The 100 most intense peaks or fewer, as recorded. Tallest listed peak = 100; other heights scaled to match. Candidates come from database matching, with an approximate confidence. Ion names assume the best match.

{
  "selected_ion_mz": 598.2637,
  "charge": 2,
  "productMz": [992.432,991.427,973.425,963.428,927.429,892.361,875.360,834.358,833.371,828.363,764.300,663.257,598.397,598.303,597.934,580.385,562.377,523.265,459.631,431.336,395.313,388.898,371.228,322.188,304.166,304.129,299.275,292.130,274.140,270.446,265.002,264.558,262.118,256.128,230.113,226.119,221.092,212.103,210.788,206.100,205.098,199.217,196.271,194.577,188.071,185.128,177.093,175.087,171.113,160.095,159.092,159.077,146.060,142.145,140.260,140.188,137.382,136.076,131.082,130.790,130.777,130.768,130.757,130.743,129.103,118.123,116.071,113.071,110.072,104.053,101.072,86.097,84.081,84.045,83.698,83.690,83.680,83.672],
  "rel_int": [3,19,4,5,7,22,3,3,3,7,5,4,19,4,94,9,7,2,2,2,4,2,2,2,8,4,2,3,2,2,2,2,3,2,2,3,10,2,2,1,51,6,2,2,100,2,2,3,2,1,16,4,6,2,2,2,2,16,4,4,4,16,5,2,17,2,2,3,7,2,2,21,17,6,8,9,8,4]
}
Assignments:
ion	m/z
y1 +W	205.098
y2 +V	304.166
b2 +GT	159.077
b6	663.257
b7 +T	764.300
b9 +GA	892.361
b10 +V	991.427
b3-H2O	304.129
b9-CH4SO	828.363
b10-CH4SO	927.429
b10-H2O	973.425
a2	131.082
int. TGA-H2O	212.103
int. TGA	230.113
imm. M	104.053
imm. H	110.072
imm. Y	136.076
imm. W	159.092
imm. W isotope	160.095
y1 isotope	206.100
b10 isotope	992.432
First choice: GTYM[Oxidation]GHTGAVW
Assignment confidence: firm, 99%
Alternatives: none in contention
Mods: oxidation on M4; Calculated monoisotopic mass: 1194.5128 Da; Precursor mass error: +0.0 ppm; Explained intensity: 29%; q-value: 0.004; Species: Homo sapiens; Observed mass: 1194.513 Da

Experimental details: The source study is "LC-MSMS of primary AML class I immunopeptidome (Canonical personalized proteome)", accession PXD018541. Sample species: Homo sapiens. Recorded for this sample: material: leukemic blasts; clinical group: acute myeloid leukemia; extract: MHC class I peptides. The peptides were not produced by a protease digestion step. Data acquired on Q Exactive HF.